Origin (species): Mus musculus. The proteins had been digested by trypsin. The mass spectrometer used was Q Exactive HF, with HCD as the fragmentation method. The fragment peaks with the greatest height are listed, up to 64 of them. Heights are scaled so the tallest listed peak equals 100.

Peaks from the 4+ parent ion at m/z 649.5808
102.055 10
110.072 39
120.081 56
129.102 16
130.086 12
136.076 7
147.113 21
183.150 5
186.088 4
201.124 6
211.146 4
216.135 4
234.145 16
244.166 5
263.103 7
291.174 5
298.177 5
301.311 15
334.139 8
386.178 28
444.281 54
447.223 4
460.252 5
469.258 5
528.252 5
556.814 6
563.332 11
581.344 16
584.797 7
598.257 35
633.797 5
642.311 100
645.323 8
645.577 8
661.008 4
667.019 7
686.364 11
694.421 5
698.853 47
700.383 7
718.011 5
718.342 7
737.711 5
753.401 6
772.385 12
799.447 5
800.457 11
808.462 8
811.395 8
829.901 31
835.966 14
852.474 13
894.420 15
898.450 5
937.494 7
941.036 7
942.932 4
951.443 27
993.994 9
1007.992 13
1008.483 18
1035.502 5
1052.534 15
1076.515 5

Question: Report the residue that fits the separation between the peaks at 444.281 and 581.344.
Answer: Observed 137.063, residue mass 137.059, matched to histidine (H).

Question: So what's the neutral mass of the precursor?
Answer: 2594.294 Da. Working: subtract the proton mass 1.00728 from the m/z, then multiply by 4.

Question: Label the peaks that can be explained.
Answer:
- y1 +K, 147.11
- y2 +S, 234.15
- y4 +PL, 444.28
- y5 +H, 581.34
- y5++, 291.17
- y6 +L, 694.42
- y7 +N, 808.46
- y8++ +E, 469.26
- y9 +D, 1052.53
- b3 +NRD, 386.18
- b5 +PD, 598.26
- b9++, 528.25
- b10++ +L, 584.80
- b11++ +D, 642.31
- b12++ +I, 698.85
- b13++ +F, 772.39
- b14++ +D, 829.90
- b15++ +E, 894.42
- b16++ +N, 951.44
- b17++ +L, 1007.99
- b18++ +H, 1076.52
- b18+++, 718.01
- y1-H2O, 129.10
- y1-NH3, 130.09
- y2-H2O, 216.14
- y5-H2O, 563.33
- y8-H2O++, 460.25
- y9-NH3, 1035.50
- b11-NH3++, 633.80
- b16-NH3++, 942.93
- precursor-NH3++++, 645.32
- int. PL-CO, 183.15
- int. LS, 201.12
- int. PL, 211.15
- int. FD, 263.10
- int. PLS, 298.18
- immonium E, 102.06
- immonium H, 110.07
- immonium F, 120.08
- precursor-NH3++++ 13C, 645.58
- b18+++ 13C, 718.34

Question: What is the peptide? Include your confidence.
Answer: NRDPDGRMLLDIFDENLHPLSK
Reliability: almost certain
Not ruled out: none

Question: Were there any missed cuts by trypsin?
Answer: The missed-cleavage count is 2, with no cut after R2 and R7.

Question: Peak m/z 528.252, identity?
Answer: Ion b9++ is the peak at m/z 528.252: the first 9 residues (NRDPDGRML), charge 2+.

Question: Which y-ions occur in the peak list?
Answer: y1, y2, y4, y5, y6, y7, y8 and y9.

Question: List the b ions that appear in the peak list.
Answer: b3, b5, b9, b10, b11, b12, b13, b14, b15, b16, b17 and b18.